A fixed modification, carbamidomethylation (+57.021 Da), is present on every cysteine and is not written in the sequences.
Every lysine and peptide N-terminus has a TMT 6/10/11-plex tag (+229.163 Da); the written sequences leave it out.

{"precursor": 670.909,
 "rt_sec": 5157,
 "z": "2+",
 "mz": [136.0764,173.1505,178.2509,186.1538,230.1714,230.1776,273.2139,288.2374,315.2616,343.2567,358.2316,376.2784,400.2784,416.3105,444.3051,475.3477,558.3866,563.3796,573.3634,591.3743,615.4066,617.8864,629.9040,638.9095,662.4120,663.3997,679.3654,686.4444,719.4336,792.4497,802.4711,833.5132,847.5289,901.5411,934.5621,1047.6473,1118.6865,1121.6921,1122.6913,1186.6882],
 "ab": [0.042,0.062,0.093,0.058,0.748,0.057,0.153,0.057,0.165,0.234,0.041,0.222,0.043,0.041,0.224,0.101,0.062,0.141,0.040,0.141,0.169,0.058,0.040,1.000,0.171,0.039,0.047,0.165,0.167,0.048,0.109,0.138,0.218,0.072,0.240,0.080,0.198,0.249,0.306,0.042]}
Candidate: LTFAGM[+15.9949]VK
ID confidence: confident
Modified residues: oxidation on M6
Calculated monoisotopic mass: 1339.7939 Da
Bond coverage: 7 of 7
Source protein: NADH:flavin oxidoreductase/NADH oxidase (Dhaf_1659, B8FPP1)
Protein positions: 528-535
Species: Desulfitobacterium hafniense
Marked peaks:
230.1714: whole tag
315.2616: a1
343.2567: b1
376.2784: y1
416.3105: a2
444.3051: b2
475.3477: y2
558.3866: y3-CH4SO
563.3796: a3
573.3634: b3-H2O
591.3743: b3
615.4066: y4-CH4SO
638.9095: precursor-CH4SO^2
662.4120: b4
686.4444: y5-CH4SO
719.4336: b5
802.4711: b6-CH4SO
833.5132: y6-CH4SO
901.5411: b7-CH4SO
934.5621: y7-CH4SO

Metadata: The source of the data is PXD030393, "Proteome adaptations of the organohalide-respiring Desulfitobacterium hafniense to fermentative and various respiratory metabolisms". Sample: Desulfitobacterium hafniense DCB-2. Sample conditions: strain: DCB-2; material: cells; extract: OFF-Gel peptide fraction; fraction: 12. Digestion was done with trypsin. Fragmentation by HCD; spectra measured on Orbitrap Fusion Lumos.